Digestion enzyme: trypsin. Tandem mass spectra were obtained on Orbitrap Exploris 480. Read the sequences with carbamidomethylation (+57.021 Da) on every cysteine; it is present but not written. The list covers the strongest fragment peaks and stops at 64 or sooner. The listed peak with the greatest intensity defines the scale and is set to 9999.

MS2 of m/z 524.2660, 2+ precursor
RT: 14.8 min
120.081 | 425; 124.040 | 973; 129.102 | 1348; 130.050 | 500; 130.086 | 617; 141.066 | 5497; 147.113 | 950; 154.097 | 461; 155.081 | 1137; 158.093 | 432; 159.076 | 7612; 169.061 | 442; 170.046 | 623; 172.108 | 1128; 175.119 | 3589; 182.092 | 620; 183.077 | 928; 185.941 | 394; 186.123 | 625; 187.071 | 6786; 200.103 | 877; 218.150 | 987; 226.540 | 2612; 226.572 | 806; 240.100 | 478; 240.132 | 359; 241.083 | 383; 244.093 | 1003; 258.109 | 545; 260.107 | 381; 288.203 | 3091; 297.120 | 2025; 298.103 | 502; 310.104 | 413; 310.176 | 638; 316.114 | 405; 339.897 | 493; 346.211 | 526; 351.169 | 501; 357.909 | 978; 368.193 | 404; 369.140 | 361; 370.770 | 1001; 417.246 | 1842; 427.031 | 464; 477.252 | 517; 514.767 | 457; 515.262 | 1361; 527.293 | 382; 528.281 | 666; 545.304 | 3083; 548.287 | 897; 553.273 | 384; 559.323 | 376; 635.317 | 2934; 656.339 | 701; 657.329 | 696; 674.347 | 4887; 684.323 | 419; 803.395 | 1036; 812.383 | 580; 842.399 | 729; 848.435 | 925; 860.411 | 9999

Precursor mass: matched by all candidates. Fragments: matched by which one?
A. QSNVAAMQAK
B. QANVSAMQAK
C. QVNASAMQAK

Answer: B, QANVSAMQAK. How many b and y ions match? 5 for A, 8 for B and 6 for C.

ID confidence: 0.99
Fragment matches: 147.113 is y1 | 218.150 is y2 | 346.211 is y3 | 477.252 is y4 | 548.287 is y5 | 635.317 is y6 | 848.435 is y8 | 200.103 is b2 | 129.102 is y1-18 | 130.086 is y1-17 | 182.092 is b2-18 | 183.077 is b2-17 | 297.120 is b3-17 | 553.273 is b6-18 | 684.323 is b7-18 | 812.383 is b8-18 | 172.108 is a2 | 515.262 is parent-18(2+)
Looks chimeric with: GEGEEQELR, charge 2, m/z 523.74; its peaks: 175.119 is y1 | 187.071 is b2 | 244.093 is b3 | 288.203 is y2 | 417.246 is y3 | 545.304 is y4 | 674.347 is y5 | 803.395 is y6 | 860.411 is y7